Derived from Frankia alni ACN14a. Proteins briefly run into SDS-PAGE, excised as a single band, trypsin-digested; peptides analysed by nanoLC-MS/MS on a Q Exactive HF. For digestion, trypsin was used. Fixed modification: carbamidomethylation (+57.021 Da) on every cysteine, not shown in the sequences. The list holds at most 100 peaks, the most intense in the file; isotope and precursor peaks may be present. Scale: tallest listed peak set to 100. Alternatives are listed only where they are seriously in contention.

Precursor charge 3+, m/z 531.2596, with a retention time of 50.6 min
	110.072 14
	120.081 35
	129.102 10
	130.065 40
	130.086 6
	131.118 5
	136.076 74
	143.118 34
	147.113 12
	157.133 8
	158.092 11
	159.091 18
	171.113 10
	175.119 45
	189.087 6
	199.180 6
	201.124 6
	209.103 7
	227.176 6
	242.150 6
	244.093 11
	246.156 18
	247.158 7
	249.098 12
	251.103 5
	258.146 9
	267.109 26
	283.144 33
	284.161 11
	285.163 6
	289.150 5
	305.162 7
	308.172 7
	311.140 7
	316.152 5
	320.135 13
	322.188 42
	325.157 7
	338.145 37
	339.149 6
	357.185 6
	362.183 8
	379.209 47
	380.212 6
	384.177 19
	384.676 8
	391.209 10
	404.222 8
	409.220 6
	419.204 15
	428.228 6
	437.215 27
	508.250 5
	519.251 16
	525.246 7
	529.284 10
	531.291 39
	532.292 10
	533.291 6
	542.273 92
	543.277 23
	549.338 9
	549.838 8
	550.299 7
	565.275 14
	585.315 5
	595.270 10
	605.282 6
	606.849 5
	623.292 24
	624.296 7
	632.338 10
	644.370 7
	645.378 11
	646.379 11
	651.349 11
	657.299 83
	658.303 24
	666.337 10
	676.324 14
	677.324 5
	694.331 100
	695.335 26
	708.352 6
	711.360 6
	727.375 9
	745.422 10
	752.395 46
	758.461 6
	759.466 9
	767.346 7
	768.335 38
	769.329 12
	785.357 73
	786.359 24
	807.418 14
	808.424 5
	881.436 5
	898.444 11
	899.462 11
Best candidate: EHAVWALQDYGFR (99%)
Modifications: none; Calculated mass: 1590.7579 Da; Intensity explained: 67%; Backbone bonds with an ion: 11 of 12; Protein: 3-isopropylmalate dehydratase small subunit (leuD, Q0RDK8); Protein's organism: Frankia alni; Precursor neutral mass: 1590.757 Da; Order not shown by the fragments: E1-H2
Peak annotations: b6 (694.331), y4 (542.273), y5 (657.299), Y immonium (136.076), y6 (785.357), y3 (379.209), y1 (175.119), y2 (322.188), y6-17 (768.335), b3 (338.145), F immonium (120.081), int(AV-28) (143.118), b4 (437.215), b6+i (695.335), b2 (267.109), b5 (623.292), y6+i (786.359), y5+i (658.303), y4+i (543.277), y6-18^2 (384.177), W immonium (159.091), b4-18 (419.204), b6-18 (676.324), b7 (807.418), H immonium (110.072), b3-18 (320.135), b2-18 (249.098), y7 (898.444), int(QD) (244.093), y1-17 (158.092), int(AV) (171.113), a6 (666.337), y3-17 (362.183), y6-18^2+i (384.676), y2-17 (305.162), int(HA) (209.103), b5+i (624.296), y6-18 (767.346), int(HAV) (308.172), y4-17 (525.246), b3+i (339.149), a4 (409.220), int(LQ) (242.150), b5-18 (605.282), y3+i (380.212), int(AVWA) (428.228), b6-18+i (677.324), b7+i (808.424)